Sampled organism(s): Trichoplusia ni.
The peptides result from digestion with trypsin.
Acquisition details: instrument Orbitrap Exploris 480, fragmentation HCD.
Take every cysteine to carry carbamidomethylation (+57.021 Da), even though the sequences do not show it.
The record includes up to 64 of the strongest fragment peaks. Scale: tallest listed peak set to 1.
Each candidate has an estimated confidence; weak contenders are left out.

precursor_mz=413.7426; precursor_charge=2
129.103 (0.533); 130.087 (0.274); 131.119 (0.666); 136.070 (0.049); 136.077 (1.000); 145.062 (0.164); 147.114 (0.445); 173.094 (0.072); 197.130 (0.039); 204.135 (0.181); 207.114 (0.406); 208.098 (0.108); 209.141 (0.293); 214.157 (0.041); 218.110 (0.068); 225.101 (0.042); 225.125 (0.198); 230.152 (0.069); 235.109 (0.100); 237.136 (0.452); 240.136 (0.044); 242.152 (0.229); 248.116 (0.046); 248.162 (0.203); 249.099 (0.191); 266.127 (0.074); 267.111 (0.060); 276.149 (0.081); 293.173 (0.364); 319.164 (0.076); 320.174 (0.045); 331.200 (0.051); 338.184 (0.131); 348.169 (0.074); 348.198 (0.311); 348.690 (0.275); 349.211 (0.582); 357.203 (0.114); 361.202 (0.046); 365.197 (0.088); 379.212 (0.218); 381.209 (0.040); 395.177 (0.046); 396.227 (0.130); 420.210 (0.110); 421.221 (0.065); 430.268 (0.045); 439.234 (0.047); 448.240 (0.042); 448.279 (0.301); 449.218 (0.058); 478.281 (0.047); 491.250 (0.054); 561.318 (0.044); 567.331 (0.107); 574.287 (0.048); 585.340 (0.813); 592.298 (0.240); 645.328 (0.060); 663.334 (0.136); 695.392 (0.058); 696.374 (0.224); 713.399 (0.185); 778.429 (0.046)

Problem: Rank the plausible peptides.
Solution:
#1 LQHVTTK: confident

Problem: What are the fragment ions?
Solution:
- 129.103: y1-H2O
- 130.087: y1-NH3
- 147.114: y1
- 209.141: internal-HV-CO
- 214.157: a2
- 225.125: b2-NH3
- 230.152: y2-H2O
- 237.136: internal-HV
- 242.152: b2
- 248.162: y2
- 266.127: internal-QH
- 293.173: y5(2+)
- 320.174: internal-HVT-H2O
- 331.200: y3-H2O
- 338.184: internal-HVT
- 348.198: y6-H2O(2+)
- 348.690: y6-NH3(2+)
- 349.211: y3
- 357.203: y6(2+)
- 361.202: b3-H2O
- 365.197: internal-QHV
- 379.212: b3
- 430.268: y4-H2O
- 439.234: internal-HVTT
- 448.279: y4
- 478.281: b4
- 561.318: b5-H2O
- 567.331: y5-H2O
- 585.340: y5
- 695.392: y6-H2O
- 696.374: y6-NH3
- 713.399: y6